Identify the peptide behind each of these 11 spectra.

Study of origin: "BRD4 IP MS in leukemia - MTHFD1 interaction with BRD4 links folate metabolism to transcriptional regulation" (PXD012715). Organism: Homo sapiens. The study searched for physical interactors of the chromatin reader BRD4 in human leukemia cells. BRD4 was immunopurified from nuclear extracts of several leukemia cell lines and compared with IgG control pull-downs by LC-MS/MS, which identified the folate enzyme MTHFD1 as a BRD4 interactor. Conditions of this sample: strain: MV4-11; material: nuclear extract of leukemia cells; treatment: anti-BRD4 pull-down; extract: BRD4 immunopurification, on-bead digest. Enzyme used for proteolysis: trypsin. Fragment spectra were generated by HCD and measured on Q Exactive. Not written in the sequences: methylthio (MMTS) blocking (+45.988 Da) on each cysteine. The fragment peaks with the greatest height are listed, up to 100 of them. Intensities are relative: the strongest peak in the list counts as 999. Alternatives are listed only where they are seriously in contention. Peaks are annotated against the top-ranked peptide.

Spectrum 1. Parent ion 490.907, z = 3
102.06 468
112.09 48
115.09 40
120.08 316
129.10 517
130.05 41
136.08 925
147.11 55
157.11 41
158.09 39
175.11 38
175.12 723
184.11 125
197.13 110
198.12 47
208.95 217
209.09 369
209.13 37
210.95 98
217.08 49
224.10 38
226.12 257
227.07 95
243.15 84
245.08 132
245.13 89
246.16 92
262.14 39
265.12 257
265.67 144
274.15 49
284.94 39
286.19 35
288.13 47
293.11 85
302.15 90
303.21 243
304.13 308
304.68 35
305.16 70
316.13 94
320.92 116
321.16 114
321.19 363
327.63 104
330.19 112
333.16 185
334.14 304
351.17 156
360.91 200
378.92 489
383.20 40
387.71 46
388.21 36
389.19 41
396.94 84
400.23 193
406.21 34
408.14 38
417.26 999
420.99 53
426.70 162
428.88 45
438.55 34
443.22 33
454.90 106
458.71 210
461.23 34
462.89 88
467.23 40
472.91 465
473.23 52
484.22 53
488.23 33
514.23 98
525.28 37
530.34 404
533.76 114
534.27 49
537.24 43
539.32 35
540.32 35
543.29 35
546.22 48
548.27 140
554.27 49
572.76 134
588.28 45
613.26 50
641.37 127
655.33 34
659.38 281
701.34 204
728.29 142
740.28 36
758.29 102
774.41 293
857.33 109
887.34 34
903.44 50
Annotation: 102.06: imm E; 112.09: imm R-NH3; 129.10: y1-H2O; 136.08: imm Y; 147.11: y1; 265.67: y4²⁺; 274.15: b2-H2O; 286.19: y2-NH3; 303.21: y2; 321.19: y5-H2O²⁺; 330.19: y5²⁺; 530.34: y4; 641.37: y5-H2O; 659.38: y5
Call: KYECELENLRK (85%); or KYECELELNRK (5%)
The order of two neighbouring residues is in doubt.
PTMs: only the fixed ones
Protein's organism: Homo sapiens
Measured neutral mass: 1469.699 Da

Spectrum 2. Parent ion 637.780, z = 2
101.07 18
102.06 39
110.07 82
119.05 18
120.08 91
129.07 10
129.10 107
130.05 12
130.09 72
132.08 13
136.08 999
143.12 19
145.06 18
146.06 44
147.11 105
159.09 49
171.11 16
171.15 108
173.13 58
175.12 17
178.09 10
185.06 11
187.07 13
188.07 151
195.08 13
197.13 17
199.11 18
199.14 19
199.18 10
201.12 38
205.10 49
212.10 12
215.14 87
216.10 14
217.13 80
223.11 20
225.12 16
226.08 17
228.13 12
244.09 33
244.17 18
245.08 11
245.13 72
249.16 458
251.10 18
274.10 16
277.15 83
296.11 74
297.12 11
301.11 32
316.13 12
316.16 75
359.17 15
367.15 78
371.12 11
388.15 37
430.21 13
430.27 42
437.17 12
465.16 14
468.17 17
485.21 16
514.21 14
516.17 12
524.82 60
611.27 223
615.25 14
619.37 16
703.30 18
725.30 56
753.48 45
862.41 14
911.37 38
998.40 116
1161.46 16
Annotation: 102.06: imm E; 120.08: imm F; 129.10: y1-H2O; 130.09: y1-NH3; 136.08: imm Y; 145.06: internal SG; 147.11: y1; 187.07: internal GE; 212.10: internal NP; 216.10: internal EN-CO; 217.13: internal PF-CO; 223.11: internal YS-CO; 226.08: internal EN-H2O; 244.09: internal EN; 245.13: internal PF; 249.16: a2; 251.10: internal YS; 274.10: internal SGE; 277.15: b2; 296.11: y2; 301.11: internal GEN; 316.16: internal PFA; 359.17: internal NPF; 367.15: y3; 388.15: internal SGEN; 430.21: internal NPFA; 437.17: internal YSGE; 465.16: internal PFAC; 514.21: y4; 611.27: y5; 725.30: y6; 911.37: y8; 998.40: y9; 1161.46: y10
Call: IYSGENPFACK (99%)
PTMs: only the fixed ones
Protein's organism: Homo sapiens
Measured neutral mass: 1273.545 Da

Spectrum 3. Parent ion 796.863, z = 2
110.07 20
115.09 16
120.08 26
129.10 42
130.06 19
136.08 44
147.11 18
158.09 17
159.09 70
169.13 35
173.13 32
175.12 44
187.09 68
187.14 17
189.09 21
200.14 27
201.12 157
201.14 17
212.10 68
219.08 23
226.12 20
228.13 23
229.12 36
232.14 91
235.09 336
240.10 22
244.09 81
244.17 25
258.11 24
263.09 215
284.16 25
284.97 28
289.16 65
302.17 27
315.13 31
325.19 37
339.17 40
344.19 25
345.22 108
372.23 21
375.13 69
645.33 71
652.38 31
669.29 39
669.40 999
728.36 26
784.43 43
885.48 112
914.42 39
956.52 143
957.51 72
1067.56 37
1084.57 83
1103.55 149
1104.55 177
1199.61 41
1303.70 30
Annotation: 158.09: y1-NH3; 175.12: y1; 200.14: internal NI-CO; 212.10: internal PN; 228.13: internal NI; 232.14: y2; 235.09: a2; 244.09: internal DQ; 263.09: b2; 315.13: internal DQA; 325.19: internal PNI; 345.22: y3; 375.13: internal MDQ; 652.38: y6-NH3; 669.40: y6; 784.43: y7; 885.48: y8; 956.52: y9; 1067.56: y10-NH3; 1084.57: y10; 1199.61: y11
Call: CLMDQATDPNILGR (99%)
PTMs: only the fixed ones
Protein's organism: Homo sapiens
Measured neutral mass: 1591.711 Da

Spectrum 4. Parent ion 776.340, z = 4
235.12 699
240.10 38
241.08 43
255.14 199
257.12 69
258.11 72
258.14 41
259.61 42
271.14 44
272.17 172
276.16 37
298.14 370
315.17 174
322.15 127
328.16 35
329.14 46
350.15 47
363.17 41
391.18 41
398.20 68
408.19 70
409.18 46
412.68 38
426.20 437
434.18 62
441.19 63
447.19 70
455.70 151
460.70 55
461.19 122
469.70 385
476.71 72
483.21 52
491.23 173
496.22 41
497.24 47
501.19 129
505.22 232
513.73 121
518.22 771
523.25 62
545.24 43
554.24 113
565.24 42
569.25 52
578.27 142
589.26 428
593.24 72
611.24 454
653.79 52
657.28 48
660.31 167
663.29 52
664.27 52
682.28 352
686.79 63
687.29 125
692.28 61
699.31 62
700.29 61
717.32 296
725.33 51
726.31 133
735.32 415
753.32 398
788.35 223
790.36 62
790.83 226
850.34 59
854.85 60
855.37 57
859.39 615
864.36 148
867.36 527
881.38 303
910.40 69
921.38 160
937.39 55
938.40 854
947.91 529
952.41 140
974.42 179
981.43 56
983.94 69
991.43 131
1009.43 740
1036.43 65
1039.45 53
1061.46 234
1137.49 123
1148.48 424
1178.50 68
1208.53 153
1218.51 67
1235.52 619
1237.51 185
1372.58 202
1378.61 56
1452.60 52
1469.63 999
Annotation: 235.12: internal PH; 240.10: b3-NH3; 255.14: y2-NH3; 257.12: b3; 258.11: internal EQ; 259.61: y4²⁺; 271.14: internal AAQ; 272.17: y2; 298.14: internal PAE; 322.15: internal PHS; 329.14: internal AEQ; 363.17: internal QPH; 409.18: internal PHSS; 426.20: internal PAEQ; 434.18: b9²⁺; 460.70: b10-H2O²⁺; 461.19: b10-NH3²⁺; 469.70: b10²⁺; 491.23: b5; 496.22: b11-H2O²⁺; 501.19: y4-NH3; 505.22: b11²⁺; 518.22: y4; 523.25: internal PAEQP; 569.25: b12²⁺; 578.27: b6; 589.26: y5; 611.24: internal PHSSSD; 660.31: internal PAEQPH; 686.79: y13²⁺; 700.29: y6-NH3; 717.32: y6; 726.31: y14-H2O²⁺; 735.32: y14²⁺; 753.32: b16²⁺; 788.35: y7; 790.83: y15-NH3²⁺; 850.34: b9-NH3; 854.85: y16-H2O²⁺; 855.37: y16-NH3²⁺; 859.39: y8; 867.36: b9; 910.40: a10; 921.38: b10-NH3; 938.40: b10; 947.91: y18²⁺; 974.42: y9; 991.43: b11-H2O; 1009.43: b11; 1061.46: y10; 1137.49: b12; 1148.48: y11; 1208.53: b13; 1235.52: y12; 1372.58: y13; 1452.60: y14-NH3; 1469.63: y14
Call: AGQPHSSSDAAQAPAEQPHSSSDAAQAPCPR (99%)
PTMs: only the fixed ones
Protein's organism: Homo sapiens
Measured neutral mass: 3101.331 Da

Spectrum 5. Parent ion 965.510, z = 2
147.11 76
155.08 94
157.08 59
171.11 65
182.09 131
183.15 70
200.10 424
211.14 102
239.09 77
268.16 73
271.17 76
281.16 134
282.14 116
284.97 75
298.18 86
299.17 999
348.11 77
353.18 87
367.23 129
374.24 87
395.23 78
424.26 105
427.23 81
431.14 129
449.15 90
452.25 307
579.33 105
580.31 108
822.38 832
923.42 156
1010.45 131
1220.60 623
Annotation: 147.11: y1; 171.11: internal AV; 182.09: b2-H2O; 183.15: internal LP-CO; 200.10: b2; 211.14: internal LP; 268.16: internal GLP; 271.17: a3; 281.16: b3-H2O; 282.14: b3-NH3; 298.18: internal PIS; 299.17: b3; 374.24: y3; 395.23: b4-NH3; 449.15: internal TPCT; 452.25: b5-NH3; 579.33: b7-H2O; 580.31: b7-NH3; 822.38: y7; 923.42: y8; 1010.45: y9; 1220.60: y11
Call: QAVLGAGLPISTPCTTINK (90%)
PTMs: only the fixed ones
Protein's organism: Homo sapiens
Measured neutral mass: 1929.005 Da

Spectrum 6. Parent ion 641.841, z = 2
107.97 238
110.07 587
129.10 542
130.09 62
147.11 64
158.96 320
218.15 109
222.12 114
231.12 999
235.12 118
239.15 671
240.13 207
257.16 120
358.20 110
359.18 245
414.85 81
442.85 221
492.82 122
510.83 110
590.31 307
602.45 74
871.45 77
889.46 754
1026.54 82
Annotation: 110.07: imm H; 129.10: y1-H2O; 130.09: y1-NH3; 147.11: y1; 239.15: b2-H2O; 240.13: b2-NH3; 257.16: b2; 871.45: y8-H2O; 889.46: y8; 1026.54: y9
Call: KQHQSDVEALK (90%)
PTMs: none
Protein's organism: Homo sapiens
Measured neutral mass: 1281.667 Da

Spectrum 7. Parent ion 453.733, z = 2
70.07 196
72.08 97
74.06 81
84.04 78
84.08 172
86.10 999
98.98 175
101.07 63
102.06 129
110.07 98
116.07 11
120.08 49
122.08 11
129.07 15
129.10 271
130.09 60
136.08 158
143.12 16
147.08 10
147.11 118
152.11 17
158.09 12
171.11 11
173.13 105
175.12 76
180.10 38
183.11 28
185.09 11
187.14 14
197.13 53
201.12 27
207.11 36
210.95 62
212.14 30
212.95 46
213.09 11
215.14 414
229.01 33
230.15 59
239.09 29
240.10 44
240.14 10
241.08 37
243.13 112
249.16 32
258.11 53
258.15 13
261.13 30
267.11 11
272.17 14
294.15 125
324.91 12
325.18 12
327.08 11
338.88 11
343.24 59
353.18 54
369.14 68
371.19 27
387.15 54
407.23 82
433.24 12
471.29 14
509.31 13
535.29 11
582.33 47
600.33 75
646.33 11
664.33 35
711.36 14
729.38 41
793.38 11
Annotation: 84.04: imm E-H2O; 84.08: imm K-NH3; 86.10: imm L/I; 101.07: imm Q; 102.06: imm E; 129.10: y1-H2O; 130.09: y1-NH3; 147.11: y1; 215.14: a2; 230.15: y2-CH4SO; 243.13: b2; 294.15: y2; 343.24: y3-CH4SO; 353.18: internal EQL-H2O; 369.14: internal EEQ-H2O; 371.19: internal EQL; 387.15: internal EEQ; 407.23: y3; 471.29: y4-CH4SO; 535.29: y4; 600.33: y5-CH4SO; 646.33: y5-H2O; 664.33: y5; 729.38: y6-CH4SO; 793.38: y6
Call: LEEQLM(ox)K (99%)
PTMs: oxidation on M6
Protein's organism: Homo sapiens
Measured neutral mass: 905.451 Da

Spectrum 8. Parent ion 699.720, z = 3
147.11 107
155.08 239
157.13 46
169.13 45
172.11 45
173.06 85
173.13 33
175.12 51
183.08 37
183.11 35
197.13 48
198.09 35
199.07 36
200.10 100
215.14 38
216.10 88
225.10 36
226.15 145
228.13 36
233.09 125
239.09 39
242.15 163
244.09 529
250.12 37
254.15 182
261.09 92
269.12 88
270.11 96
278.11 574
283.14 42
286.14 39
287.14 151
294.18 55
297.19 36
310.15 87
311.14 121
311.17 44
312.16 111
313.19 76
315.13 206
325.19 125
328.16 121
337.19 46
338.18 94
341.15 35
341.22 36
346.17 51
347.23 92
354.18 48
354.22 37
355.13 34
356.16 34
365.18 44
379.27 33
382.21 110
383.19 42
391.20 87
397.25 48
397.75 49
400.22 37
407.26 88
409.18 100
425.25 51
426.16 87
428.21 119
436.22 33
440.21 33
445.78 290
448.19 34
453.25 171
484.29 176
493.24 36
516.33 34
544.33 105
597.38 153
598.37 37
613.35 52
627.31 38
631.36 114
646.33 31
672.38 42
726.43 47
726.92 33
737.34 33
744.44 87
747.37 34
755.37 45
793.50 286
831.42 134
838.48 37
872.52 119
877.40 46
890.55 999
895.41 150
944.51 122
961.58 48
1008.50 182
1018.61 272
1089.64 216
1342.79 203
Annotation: 147.11: y1; 155.08: internal PG; 169.13: internal PV-CO; 172.11: internal QA-CO; 173.06: b2; 197.13: internal PV; 200.10: internal QA; 216.10: a3; 225.10: internal HS; 228.13: internal GVA; 242.15: internal LQ; 244.09: b3; 254.15: internal PGV; 283.14: internal QPG; 287.14: a4; 294.18: internal PPV; 313.19: internal ALQ; 315.13: b4; 325.19: internal PGVA; 328.16: internal QAQ; 338.18: internal LHS; 347.23: y3; 354.18: internal AQPG; 382.21: internal QPGV; 397.25: y7²⁺; 397.75: y7²⁺+i; 400.22: a5; 407.26: internal PPVL; 428.21: b5; 445.78: y8²⁺; 453.25: internal PGVAGA; 484.29: y4; 544.33: internal PPVLH; 627.31: b7; 631.36: internal PPVLHS; 726.92: y15-H2O²⁺; 755.37: b8; 793.50: y7; 890.55: y8; 961.58: y9; 1018.61: y10; 1089.64: y11; 1342.79: y14
Call: GDAALQAQPGVAGAPPVLHSIK (99%)
PTMs: none
Protein's organism: Homo sapiens
Measured neutral mass: 2096.138 Da

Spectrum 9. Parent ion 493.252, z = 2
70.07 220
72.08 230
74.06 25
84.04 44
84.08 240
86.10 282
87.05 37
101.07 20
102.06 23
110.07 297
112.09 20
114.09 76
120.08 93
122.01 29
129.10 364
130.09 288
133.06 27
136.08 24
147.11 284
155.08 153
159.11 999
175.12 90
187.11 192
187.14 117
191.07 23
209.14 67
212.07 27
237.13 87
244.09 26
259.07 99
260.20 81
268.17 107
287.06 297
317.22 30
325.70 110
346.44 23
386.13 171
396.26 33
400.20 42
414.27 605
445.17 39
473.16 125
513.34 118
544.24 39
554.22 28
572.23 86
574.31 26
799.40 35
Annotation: 70.07: imm P; 72.08: imm V; 84.08: imm K-NH3; 86.10: imm L/I; 110.07: imm H; 129.10: y1-H2O; 130.09: y1-NH3; 147.11: y1; 155.08: internal PG; 159.11: a2; 187.11: b2; 209.14: internal HV-CO; 237.13: internal HV; 259.07: internal CH-CO; 260.20: y2; 268.17: internal PGL; 287.06: internal CH; 317.22: y3; 325.70: y6²⁺; 386.13: internal VCH; 396.26: y4-H2O; 400.20: y7²⁺; 414.27: y4; 445.17: a4; 473.16: b4; 513.34: y5; 544.24: a5; 554.22: b5-H2O; 572.23: b5; 799.40: y7
Call: SVCHVPGLK (99%)
PTMs: only the fixed ones
Protein's organism: Homo sapiens
Measured neutral mass: 984.489 Da

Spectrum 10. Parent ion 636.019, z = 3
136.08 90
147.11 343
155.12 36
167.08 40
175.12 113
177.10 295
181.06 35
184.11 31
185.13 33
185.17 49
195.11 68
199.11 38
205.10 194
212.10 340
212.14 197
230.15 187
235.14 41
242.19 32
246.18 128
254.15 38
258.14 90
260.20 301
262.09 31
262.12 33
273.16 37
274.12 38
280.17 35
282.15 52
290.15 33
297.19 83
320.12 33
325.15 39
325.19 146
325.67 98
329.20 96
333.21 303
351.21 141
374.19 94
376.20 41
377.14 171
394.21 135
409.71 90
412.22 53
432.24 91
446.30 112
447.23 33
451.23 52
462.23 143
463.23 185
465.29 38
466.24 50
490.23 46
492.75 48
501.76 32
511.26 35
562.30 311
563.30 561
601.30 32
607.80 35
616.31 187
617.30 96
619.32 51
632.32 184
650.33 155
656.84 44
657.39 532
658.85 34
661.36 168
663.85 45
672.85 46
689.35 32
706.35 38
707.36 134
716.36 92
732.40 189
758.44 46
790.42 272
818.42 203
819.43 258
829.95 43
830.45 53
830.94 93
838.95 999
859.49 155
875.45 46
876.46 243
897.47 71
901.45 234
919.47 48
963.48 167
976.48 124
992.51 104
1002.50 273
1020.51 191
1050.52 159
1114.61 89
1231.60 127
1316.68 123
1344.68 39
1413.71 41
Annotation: 147.11: y1; 212.14: b2-H2O; 230.15: b2; 246.18: y2; 325.19: internal PNI; 329.20: y6²⁺; 333.21: y3; 351.21: internal PPR; 412.22: internal PNIS; 446.30: y4; 466.24: internal PRPD; 563.30: internal PPRPD; 650.33: internal PPRPDS; 657.39: y6; 663.85: y13²⁺; 758.44: y7; 790.42: y15²⁺; 829.95: y16-H2O²⁺; 830.45: y16-NH3²⁺; 830.94: b16²⁺; 838.95: y16²⁺; 859.49: y8; 1114.61: y11
Call: TKPPRPDSPATTPNISVK (99%)
PTMs: none
Protein's organism: Homo sapiens
Measured neutral mass: 1905.035 Da

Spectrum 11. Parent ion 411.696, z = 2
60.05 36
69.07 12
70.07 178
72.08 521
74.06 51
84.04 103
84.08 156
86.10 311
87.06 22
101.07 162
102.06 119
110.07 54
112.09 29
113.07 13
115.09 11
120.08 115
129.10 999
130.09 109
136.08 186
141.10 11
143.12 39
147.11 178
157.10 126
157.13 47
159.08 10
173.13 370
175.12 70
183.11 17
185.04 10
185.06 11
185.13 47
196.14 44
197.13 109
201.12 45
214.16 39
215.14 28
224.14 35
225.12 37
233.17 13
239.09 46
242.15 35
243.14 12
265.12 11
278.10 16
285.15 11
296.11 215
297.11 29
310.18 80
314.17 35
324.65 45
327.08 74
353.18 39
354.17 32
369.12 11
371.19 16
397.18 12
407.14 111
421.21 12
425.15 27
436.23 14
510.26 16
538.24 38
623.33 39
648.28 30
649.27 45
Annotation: 72.08: imm V; 84.04: imm E-H2O; 84.08: imm K-NH3; 86.10: imm L/I; 101.07: imm Q; 102.06: imm E; 129.10: a2; 130.09: y1-NH3; 147.11: y1; 157.10: b2; 214.16: internal QL-CO; 215.14: internal LE-CO; 225.12: internal LE-H2O; 242.15: internal QL; 243.14: internal LE; 278.10: y2-H2O; 285.15: b3; 296.11: y2; 324.65: y5-H2O²⁺; 353.18: internal QLE-H2O; 371.19: internal QLE; 407.14: y3-H2O; 425.15: y3; 510.26: b5-NH3; 538.24: y4; 648.28: y5-H2O; 649.27: y5-NH3
Call: GVQLECK (98%)
PTMs: only the fixed ones
Protein's organism: Homo sapiens
Measured neutral mass: 821.377 Da